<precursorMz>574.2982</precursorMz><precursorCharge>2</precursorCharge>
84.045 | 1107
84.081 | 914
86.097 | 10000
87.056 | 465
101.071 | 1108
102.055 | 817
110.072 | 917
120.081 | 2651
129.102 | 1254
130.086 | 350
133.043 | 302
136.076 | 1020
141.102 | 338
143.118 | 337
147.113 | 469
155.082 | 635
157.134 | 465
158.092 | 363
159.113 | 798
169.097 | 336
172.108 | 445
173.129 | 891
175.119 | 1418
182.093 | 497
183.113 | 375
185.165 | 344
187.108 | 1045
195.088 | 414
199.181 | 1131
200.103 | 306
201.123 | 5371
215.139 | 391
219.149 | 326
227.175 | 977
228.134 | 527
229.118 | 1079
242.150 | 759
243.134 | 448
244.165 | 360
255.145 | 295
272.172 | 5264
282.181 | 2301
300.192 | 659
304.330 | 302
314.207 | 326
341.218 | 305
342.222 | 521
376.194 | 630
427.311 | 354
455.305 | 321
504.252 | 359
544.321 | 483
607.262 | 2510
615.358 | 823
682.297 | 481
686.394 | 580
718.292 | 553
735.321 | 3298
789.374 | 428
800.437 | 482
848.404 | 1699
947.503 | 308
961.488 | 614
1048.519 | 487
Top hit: VSLLQCQGGSR
Assignment confidence: 99%
Modifications: none | Molecular formula: C46H82N16O16S | Monoisotopic mass: 1146.5815 Da | Intensity explained: 59% | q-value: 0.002 | Neutral mass: 1146.582 Da
What each peak is: [(84.05, "Imm-Q-NH3"), (86.10, "Imm-L/I"), (101.07, "Imm-Q"), (158.09, "y1-NH3"), (159.11, "a2"), (169.10, "b2-H2O"), (173.13, "int. SL-CO"), (175.12, "y1"), (183.11, "int. SL-H2O"), (187.11, "b2"), (199.18, "int. LL-CO"), (201.12, "int. SL"), (227.18, "int. LL"), (242.15, "int. LQ"), (282.18, "b3-H2O"), (300.19, "b3"), (314.21, "int. SLL"), (376.19, "y4"), (504.25, "y5"), (607.26, "y6"), (718.29, "y7-NH3"), (735.32, "y7"), (848.40, "y8"), (961.49, "y9"), (1048.52, "y10")]

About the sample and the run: Proteins were digested with trypsin. MS instrument: Q Exactive.